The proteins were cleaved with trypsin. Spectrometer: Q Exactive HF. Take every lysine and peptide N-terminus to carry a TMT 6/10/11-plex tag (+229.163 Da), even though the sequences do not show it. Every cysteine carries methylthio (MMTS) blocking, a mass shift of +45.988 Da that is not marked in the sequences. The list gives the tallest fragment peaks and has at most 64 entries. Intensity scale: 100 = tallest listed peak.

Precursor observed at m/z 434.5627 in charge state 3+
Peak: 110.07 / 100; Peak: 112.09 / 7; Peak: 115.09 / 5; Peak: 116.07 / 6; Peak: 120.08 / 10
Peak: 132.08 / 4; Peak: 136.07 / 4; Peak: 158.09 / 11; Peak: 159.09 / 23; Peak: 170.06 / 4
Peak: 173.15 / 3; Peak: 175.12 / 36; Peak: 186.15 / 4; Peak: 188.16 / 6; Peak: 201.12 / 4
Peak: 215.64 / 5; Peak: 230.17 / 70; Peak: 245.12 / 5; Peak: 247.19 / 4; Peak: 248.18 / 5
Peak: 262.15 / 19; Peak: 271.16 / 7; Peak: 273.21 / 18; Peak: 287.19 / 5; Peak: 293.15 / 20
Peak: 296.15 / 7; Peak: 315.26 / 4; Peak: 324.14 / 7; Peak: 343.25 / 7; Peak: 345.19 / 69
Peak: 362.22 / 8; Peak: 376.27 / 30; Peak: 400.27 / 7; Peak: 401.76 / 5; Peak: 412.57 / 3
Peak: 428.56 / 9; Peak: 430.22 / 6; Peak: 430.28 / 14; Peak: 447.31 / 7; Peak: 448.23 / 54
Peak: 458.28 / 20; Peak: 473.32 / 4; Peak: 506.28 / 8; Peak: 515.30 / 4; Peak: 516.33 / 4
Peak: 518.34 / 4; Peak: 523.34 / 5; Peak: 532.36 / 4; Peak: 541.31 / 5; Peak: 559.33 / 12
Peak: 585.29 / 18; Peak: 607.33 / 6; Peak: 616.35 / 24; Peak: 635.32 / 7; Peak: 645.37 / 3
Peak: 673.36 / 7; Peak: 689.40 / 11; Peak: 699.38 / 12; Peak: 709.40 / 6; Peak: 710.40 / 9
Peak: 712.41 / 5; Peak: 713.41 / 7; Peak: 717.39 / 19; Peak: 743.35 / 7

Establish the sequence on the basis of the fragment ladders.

A precursor at m/z 434.5627 with charge 3+ means a neutral mass of 1300.666 Da.

y series, read from the C-terminus, starting from water plus a proton (19.018):
y1 175.12: +156.10 = R
y2 262.15: +87.03 = S
y3 448.23: +186.08 = W
y4 585.29: +137.06 = H
y6 743.35: +158.06 = maybe A + S, or G + T; order not shown
MH+ exceeds the last y ion by 558.32, corresponding to unidentified residues

The b ladder begins at 1.007 (a proton) and is read from the N-terminus:
b1 345.19: +344.18 = D with the terminal +229.16
b2 458.28: +113.09 = L/I
b3 559.33: +101.05 = T
b4 616.35: +57.02 = G
b5 717.39: +101.04 = T

The match is the peptide DITGTHWSR. Its calculated mass is 1300.673 Da. The masses do not tell L from I, so that choice is not read from the ladders.

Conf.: secure, 99%
Fragment ions: H immonium (110.07) | whole tag (230.17) | b1 (345.19) | y3 (448.23) | y1 (175.12) | b4 (616.35) | W immonium (159.09) | y4++ (293.15) | b2 (458.28) | y2 (262.15) | b5 (717.39) | y4 (585.29) | a2 (430.28) | b5-H2O (699.38) | b3 (559.33) | a5 (689.40) | y1-NH3 (158.09) | p-H2O+++ (428.56) | R-NH3 immonium (112.09) | internal HW (324.14) | y6 (743.35) | internal HW-CO (296.15) | y3-H2O (430.22) | y2-NH3 (245.12) | b3-H2O (541.31)